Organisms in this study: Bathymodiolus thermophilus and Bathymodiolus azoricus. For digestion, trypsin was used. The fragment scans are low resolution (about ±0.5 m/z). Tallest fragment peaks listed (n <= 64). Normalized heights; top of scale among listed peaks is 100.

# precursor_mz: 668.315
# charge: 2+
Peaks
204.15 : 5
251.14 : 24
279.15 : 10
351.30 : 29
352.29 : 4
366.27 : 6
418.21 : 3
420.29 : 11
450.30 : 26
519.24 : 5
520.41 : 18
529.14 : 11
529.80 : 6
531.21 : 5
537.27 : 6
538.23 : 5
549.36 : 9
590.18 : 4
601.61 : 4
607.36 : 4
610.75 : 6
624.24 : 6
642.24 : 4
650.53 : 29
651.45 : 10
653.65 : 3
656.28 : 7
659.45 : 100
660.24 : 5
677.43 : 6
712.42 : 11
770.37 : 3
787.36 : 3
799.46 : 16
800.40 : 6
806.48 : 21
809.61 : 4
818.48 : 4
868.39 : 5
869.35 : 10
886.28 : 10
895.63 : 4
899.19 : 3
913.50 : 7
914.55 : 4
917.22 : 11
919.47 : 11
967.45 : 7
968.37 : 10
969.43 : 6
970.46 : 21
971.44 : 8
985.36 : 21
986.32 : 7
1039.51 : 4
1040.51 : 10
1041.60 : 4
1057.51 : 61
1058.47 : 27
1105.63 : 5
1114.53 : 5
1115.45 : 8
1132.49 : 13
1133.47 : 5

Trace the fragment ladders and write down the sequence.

The neutral mass calculated from the precursor m/z 668.315 and charge 2+ is 1334.615 Da.

We read the y series from the C-terminus, starting from water plus a proton (19.018):
y2 204.15: +185.13 = a gap that fits A + N, or G + K/Q (order open)
y3 351.30: +147.15 = F
y4 450.30: +99.00 = V
y5 549.36: +99.06 = V
y6 712.42: +163.06 = Y
y7 799.46: +87.04 = S
y8 913.50: +114.04 = N
y9 970.46: +56.96 = G
y10 1057.51: +87.05 = S
Delta mass, final y ion to intact peptide (MH+): 278.11 = a gap that fits D + Y, or F + M, or M + M(+15.99) (order open)

For the b series, read from the N-terminus and start from a proton (1.007):
b2 279.15: +278.14 = a gap that fits D + Y, or F + M, or M + M(+15.99) (order open)
b3 366.27: +87.12 = S
b5 537.27: +171.00 = a gap that fits G + N (order open)
b6 624.24: +86.97 = S
b7 787.36: +163.12 = Y
b8 886.28: +98.92 = V
b9 985.36: +99.08 = V
b10 1132.49: +147.13 = F
Remainder from the last b ion to MH+ minus water: 185.12 = a gap that fits A + N, or G + K/Q (order open)

Partial sequence: <278.14>SGNSYVVF<185.13>.

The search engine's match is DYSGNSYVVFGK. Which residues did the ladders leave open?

- DY: calculated 278.090, observed 278.14
- GK: calculated 185.116, observed 185.13
Peptide mass: 1334.614 Da (calculated).

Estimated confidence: almost certain
Peak assignments: y2 204.15, a2 251.14, b2 279.15, y3 351.30, y3 iso1 352.29, b3 366.27, y4 450.30, b5-H2O 519.24, y10-H2O²⁺ 520.41, y10²⁺ 529.14, b5 537.27, y5 549.36, b6 624.24, precursor-H2O²⁺ 659.45, y6 712.42, b7-NH3 770.37, b7 787.36, y7 799.46, y7 iso1 800.40, b8-H2O 868.39, b8-NH3 869.35, b8 886.28, y8 913.50, y8 iso1 914.55, b9-H2O 967.45, b9-NH3 968.37, b9-NH3 iso1 969.43, y9 970.46, y9 iso1 971.44, b9 985.36, b9 iso1 986.32, y10-H2O 1039.51, y10-NH3 1040.51, y10-NH3 iso1 1041.60, y10 1057.51, y10 iso1 1058.47, b10-H2O 1114.53, b10-NH3 1115.45, b10 1132.49, b10 iso1 1133.47